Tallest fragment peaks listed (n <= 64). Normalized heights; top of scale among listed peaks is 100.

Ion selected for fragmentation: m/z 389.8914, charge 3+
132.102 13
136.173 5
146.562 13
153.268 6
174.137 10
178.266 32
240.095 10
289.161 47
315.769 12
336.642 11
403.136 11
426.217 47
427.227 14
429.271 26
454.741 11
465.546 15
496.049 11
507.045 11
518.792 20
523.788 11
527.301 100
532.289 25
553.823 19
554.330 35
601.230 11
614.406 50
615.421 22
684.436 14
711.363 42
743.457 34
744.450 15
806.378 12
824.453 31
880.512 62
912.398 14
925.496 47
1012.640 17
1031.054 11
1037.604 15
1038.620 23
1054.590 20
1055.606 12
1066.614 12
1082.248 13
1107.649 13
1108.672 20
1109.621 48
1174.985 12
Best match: DRHERITKL (0.99)
Mods: none; Molecular formula: C49H86N18O15; Bonds covered: 7 of 8; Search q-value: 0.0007; Protein match: Vacuolar protein sorting-associated protein 51 homolog (VPS51, Q9UID3); Protein positions: 159-167
Peaks accounted for: c8++ 527.301; z7 880.512; z5 614.406; c2 289.161; c7 925.496; c3 426.217; c5 711.363; z6 743.457; c6 824.453; z5+H 615.421; b8++ 518.792; y1 132.102; b7++ 454.741

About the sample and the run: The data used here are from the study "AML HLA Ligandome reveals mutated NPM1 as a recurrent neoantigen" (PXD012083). Species: Homo sapiens. Cell lysis, HLA class I capture with W6/32 or HLA-DR capture with L243 on Protein A Sepharose, acetic acid elution, MWCO filtration, C18 StageTip desalting; nanoLC-MS/MS on in-house C18 columns, Orbitrap Elite (patients) or Fusion Lumos (cell lines). Recorded for this sample: clinical group: acute myeloid leukemia; extract: HLA-bound peptides (immunoprecipitation). Protease treatment was omitted before the peptides were measured. Precursors were fragmented using EThcD.